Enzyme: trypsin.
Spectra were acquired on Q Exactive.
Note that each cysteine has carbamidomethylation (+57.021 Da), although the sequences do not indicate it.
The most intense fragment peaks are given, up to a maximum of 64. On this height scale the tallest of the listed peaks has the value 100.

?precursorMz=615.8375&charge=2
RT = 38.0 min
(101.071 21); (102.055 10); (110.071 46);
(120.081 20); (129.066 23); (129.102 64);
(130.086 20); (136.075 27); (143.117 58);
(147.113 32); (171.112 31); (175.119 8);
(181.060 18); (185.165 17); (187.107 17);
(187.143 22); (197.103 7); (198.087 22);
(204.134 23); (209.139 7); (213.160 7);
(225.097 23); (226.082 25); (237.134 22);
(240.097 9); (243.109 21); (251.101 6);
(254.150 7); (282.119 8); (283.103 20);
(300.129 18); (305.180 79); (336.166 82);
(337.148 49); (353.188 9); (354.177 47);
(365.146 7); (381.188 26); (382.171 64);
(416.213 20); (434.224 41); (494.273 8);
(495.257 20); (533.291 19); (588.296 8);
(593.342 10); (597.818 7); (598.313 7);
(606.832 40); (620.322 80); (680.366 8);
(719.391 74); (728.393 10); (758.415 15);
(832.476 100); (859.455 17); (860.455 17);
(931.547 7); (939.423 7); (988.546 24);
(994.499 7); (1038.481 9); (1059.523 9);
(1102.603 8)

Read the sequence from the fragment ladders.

With a charge of 2+, the precursor at m/z 615.8375 amounts to 1229.660 Da as a neutral molecule.

The y ladder begins at 19.018 (water plus a proton) and is read from the C-terminus:
y1 147.113: +128.095 = K
y2 204.134: +57.021 = G
y3 305.180: +101.046 = T
y4 434.224: +129.044 = E
y5 533.291: +99.067 = V
y6 620.322: +87.031 = S
y7 719.391: +99.069 = V
y8 832.476: +113.085 = L/I
y9 931.547: +99.071 = V
y11 1102.603: +171.056 = tentatively G + N, order unknown
The whole peptide (MH+) lies 128.06 above the last y ion, matching Q

Series: b; read from: N-terminus; start: a proton (1.007):
b2 243.109: +242.102 = tentatively N + Q, order unknown
b3 300.129: +57.020 = G

Given the precursor mass, the b ion at 243.109 and the y ion at 1102.603 break bonds that are 114.04 apart: N

Calculated mass 1229.662 Da; matched peptide QNGVLVSVETGK. The steps do not tell L from I, so the letters chosen there are not shown by the ladders.

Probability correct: 99%
Annotation: {"147.113": "y1", "204.134": "y2", "305.180": "y3", "434.224": "y4", "533.291": "y5", "620.322": "y6", "719.391": "y7", "832.476": "y8", "931.547": "y9", "1102.603": "y11", "243.109": "b2", "300.129": "b3", "129.102": "y1-18", "130.086": "y1-17", "187.107": "y2-17", "416.213": "y4-18", "225.097": "b2-18", "226.082": "b2-17", "282.119": "b3-18", "283.103": "b3-17", "381.188": "b4-18", "382.171": "b4-17", "494.273": "b5-18", "495.257": "b5-17", "593.342": "b6-18", "680.366": "b7-18", "101.071": "a1", "606.832": "precursor-18^2+", "185.165": "VL-28 internal", "213.160": "VL internal", "102.055": "imm. E"}